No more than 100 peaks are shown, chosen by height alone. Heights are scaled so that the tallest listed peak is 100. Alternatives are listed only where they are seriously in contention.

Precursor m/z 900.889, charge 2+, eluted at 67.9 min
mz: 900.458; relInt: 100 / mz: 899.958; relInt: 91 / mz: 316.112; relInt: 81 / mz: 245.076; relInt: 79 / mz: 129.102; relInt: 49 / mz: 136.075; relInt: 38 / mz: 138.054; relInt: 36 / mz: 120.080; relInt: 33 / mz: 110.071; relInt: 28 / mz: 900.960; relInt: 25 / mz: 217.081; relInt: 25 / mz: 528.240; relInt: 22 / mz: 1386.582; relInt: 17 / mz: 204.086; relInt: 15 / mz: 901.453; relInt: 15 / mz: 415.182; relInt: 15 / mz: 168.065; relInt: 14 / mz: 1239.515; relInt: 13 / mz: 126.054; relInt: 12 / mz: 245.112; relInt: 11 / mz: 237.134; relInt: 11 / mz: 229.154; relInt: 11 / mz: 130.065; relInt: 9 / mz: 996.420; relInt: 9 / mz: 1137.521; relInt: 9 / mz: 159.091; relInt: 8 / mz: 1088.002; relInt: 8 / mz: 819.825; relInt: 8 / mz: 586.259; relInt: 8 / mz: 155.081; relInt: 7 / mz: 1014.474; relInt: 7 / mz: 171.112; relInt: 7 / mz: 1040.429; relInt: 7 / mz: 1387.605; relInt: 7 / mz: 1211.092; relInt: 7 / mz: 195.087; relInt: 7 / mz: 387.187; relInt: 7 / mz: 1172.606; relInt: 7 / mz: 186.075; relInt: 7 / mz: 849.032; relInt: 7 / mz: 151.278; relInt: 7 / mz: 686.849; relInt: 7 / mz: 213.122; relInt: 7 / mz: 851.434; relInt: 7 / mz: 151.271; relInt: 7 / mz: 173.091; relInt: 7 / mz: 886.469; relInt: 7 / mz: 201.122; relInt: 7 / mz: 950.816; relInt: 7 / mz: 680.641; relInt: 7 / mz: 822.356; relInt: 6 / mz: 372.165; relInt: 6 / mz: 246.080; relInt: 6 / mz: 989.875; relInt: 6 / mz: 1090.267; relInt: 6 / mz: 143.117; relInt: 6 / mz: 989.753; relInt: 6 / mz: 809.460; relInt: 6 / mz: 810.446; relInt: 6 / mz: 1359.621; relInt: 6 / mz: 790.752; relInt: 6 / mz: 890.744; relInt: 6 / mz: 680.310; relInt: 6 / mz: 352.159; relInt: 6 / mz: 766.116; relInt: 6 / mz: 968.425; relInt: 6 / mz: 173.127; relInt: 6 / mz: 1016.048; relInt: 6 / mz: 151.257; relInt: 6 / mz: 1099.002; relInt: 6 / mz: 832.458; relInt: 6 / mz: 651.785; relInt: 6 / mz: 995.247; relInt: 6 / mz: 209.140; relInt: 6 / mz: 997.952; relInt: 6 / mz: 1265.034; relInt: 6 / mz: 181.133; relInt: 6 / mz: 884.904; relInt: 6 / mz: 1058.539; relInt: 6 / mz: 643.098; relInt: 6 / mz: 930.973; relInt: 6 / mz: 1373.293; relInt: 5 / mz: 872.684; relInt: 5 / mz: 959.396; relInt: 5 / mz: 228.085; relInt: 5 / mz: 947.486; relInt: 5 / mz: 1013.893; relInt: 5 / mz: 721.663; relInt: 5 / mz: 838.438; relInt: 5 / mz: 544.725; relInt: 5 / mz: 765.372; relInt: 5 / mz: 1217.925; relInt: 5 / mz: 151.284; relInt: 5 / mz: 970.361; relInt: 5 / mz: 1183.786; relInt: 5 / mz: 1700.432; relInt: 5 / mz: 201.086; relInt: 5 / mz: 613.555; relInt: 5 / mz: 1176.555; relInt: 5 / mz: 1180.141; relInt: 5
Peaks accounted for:
110.07: immonium H
120.08: immonium F
136.08: immonium Y
217.08: a(2)+
245.08: b(2)+
246.08: b(2)+ iso1
316.11: b(3)+
352.16: HVD internal
372.17: SFH internal
387.19: a(4)+
415.18: b(4)+
528.24: y(5)+
1040.43: y(9)+
1239.52: y(11)+
1386.58: y(12)+
Candidate peptides:
  DEAVFAQYDSFHVDSA (90%)
Mods: none; Theoretical neutral mass: 1799.7639 Da; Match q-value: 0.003; Taxon: Homo sapiens; Neutral mass: 1799.763 Da; Stretches of unproven order: D1-E2, A6-Q7, Y8-F11, H12-A16

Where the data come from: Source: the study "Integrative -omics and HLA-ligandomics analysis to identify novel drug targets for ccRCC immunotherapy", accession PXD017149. Organism of origin: Homo sapiens. Conditions of this sample: material: tumor tissue; clinical group: clear cell renal cell carcinoma; extract: HLA class II peptides (Tü39 and L243 immunoprecipitation). Note that the peptides were measured with no protease digestion. Instrument: LTQ Orbitrap (fragmentation by HCD).